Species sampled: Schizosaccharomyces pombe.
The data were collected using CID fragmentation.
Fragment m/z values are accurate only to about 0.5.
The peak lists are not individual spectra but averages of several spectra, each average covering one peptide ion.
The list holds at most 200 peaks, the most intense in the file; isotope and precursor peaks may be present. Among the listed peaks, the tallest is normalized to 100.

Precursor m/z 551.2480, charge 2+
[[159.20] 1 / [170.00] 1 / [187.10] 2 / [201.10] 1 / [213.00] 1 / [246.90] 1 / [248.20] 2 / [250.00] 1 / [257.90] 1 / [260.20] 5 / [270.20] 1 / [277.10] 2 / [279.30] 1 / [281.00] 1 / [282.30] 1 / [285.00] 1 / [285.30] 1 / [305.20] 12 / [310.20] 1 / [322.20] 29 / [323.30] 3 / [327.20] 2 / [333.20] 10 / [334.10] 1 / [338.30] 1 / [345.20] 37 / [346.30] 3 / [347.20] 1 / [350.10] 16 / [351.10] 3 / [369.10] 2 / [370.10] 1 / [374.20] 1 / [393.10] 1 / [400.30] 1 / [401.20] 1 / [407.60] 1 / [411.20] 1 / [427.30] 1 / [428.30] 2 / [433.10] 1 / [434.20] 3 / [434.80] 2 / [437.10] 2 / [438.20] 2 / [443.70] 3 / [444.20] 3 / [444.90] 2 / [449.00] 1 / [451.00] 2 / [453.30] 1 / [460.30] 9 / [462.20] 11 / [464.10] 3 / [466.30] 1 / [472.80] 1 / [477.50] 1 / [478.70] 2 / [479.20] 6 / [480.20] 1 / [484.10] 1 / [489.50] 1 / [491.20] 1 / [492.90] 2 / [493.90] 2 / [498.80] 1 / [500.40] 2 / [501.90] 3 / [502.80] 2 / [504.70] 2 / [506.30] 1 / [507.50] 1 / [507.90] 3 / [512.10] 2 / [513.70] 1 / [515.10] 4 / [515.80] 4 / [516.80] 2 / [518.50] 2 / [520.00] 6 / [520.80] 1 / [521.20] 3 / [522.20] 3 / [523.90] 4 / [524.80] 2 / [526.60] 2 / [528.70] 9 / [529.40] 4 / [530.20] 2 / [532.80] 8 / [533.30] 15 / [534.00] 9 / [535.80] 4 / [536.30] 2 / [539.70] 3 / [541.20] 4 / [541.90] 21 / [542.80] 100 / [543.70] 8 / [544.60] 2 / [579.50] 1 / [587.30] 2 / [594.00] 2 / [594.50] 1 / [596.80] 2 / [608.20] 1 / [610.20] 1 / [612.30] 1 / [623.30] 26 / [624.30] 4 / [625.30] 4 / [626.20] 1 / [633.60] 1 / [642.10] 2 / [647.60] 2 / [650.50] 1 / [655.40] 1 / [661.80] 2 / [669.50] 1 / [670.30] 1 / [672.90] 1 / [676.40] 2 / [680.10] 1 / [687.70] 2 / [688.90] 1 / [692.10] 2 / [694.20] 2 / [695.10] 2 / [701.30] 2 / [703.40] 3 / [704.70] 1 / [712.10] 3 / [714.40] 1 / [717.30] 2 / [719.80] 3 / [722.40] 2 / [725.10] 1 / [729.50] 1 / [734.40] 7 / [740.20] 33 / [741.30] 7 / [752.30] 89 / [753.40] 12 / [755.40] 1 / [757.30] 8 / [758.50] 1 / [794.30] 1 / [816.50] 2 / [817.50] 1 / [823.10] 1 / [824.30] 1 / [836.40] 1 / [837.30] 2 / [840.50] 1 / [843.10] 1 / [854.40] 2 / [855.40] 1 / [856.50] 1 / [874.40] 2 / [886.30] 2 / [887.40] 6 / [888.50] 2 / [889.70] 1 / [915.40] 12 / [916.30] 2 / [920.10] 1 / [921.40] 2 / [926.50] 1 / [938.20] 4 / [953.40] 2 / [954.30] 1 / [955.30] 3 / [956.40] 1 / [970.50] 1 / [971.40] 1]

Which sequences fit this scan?
WYEYDPTK
How sure: 0.99

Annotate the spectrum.
248.20 -> y(2)+ | 345.20 -> y(3)+ | 460.30 -> y(4)+ | 623.30 -> y(5)+ | 752.30 -> y(6)+ | 915.40 -> y(7)+ | 350.10 -> b(2)+ | 479.20 -> b(3)+ | 757.30 -> b(5)+ | 854.40 -> b(6)+ | 955.30 -> b(7)+ | 734.40 -> y(6)-H2O+ | 462.20 -> b(3)-NH3+ | 322.20 -> a(2)+ | 351.10 -> b(2)+ isotope | 480.20 -> b(3)+ isotope | 753.40 -> y(6)+ isotope | 855.40 -> b(6)+ isotope | 916.30 -> y(7)+ isotope | 956.40 -> b(7)+ isotope

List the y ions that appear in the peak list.
y2, y3, y4, y5, y6 and y7.

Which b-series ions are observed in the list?
b2, b3, b5, b6 and b7.